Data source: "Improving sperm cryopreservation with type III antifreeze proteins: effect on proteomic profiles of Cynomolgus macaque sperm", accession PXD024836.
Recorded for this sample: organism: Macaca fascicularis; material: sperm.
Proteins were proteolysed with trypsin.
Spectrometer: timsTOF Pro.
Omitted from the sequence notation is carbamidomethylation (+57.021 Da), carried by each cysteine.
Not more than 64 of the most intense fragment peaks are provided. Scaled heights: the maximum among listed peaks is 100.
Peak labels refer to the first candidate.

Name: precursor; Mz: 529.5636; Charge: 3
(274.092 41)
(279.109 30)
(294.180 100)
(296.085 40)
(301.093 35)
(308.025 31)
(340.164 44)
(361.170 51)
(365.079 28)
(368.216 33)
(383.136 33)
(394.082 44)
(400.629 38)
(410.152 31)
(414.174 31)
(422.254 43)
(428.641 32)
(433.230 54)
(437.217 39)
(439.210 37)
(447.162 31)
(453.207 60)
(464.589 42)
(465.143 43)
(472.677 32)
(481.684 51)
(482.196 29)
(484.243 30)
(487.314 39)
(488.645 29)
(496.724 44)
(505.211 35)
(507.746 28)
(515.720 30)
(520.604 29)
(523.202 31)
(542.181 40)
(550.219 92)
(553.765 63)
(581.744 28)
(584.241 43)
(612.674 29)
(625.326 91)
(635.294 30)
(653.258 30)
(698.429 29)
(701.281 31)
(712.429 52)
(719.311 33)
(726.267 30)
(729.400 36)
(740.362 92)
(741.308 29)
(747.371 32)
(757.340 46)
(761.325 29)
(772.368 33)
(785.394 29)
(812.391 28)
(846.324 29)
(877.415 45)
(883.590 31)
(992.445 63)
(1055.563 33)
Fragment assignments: 294.18 y2 +FK; 625.33 y5 +ISM; 740.36 y6 +D; 877.42 y7 +H; 439.21 y7++; 992.45 y8 +D; 496.72 y8++; 481.68 b8++; 581.74 b10++ +IS; 301.09 b3-H2O; 472.68 b8-H2O++; 453.21 internal HDIS
Potential peptides:
* CTGYIDHDISMFK | almost certain
Molecular formula: C69H103N17O22S2 | Calculated monoisotopic mass: 1585.6905 Da | Explained intensity: 26% | Bonds covered: 6 of 12 | Precursor neutral mass: 1585.669 Da | Cleavage: one end was not made by the enzyme | Residues the ladder does not order: C1-I5, I9-S10, F12-K13